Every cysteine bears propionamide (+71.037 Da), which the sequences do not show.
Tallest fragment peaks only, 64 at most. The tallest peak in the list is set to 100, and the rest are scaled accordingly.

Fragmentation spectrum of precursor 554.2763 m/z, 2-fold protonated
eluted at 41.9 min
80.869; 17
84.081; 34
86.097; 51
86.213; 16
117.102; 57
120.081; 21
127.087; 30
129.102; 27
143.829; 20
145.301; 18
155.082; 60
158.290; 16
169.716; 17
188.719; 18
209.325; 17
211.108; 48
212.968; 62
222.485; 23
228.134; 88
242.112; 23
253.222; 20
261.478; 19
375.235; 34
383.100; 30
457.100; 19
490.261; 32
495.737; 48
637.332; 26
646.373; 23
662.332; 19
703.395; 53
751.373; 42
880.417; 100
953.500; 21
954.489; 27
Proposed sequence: VQENFDLSR - near certain
Mods: none | Elemental formula: C47H74N14O17 | Calculated mass: 1106.5356 Da | Explained intensity: 42% | Observed mass: 1106.538 Da | Cleavage: one end was not made by the enzyme
Fragment annotation:
375.235 → y3
490.261 → y4
637.332 → y5
751.373 → y6
880.417 → y7
228.134 → b2
495.737 → y8-H2O++
211.108 → b2-NH3
86.097 → Imm-L/I
120.081 → Imm-F

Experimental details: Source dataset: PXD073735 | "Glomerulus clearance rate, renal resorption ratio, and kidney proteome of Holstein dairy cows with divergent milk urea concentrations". The sample was taken from Bos taurus. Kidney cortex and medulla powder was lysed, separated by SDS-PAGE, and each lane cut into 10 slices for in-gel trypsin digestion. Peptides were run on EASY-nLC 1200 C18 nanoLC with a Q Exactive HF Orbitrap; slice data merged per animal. Recorded for this sample: strain: German Holstein; material: kidney cortex and medulla; medium: total mixed ration, 15% crude protein. Proteins were digested with trypsin. Analysis was carried out on Q Exactive HF.